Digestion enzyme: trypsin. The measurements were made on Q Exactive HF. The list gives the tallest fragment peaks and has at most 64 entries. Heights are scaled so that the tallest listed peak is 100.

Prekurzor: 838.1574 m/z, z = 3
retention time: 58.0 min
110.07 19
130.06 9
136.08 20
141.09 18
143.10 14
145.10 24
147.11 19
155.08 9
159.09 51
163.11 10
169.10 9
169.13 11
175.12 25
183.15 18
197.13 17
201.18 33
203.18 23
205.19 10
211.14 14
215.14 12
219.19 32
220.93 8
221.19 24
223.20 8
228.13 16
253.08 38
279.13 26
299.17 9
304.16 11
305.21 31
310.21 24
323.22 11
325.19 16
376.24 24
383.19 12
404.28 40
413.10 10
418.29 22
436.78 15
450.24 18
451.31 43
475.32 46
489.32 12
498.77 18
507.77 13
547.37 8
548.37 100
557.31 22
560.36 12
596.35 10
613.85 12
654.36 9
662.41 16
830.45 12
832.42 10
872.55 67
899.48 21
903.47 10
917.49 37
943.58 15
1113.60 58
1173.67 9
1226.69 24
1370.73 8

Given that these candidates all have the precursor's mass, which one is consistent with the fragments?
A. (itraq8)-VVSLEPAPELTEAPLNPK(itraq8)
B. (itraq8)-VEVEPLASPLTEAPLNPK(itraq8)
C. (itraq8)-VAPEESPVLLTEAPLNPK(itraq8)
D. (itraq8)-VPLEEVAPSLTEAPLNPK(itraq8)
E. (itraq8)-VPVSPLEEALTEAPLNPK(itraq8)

C, that is, (itraq8)-VAPEESPVLLTEAPLNPK(itraq8).

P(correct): 0.99
Identified fragments:
- 310.21: int(PVL)
- 325.19: int(PLN)
- 404.28: b1
- 436.78: y5++
- 451.31: y1
- 475.32: b2
- 548.37: y2
- 662.41: y3
- 830.45: b5
- 872.55: y5
- 899.48: b6-H2O
- 917.49: b6
- 943.58: y6
- 1113.60: b8
- 1173.67: y8
- 1226.69: b9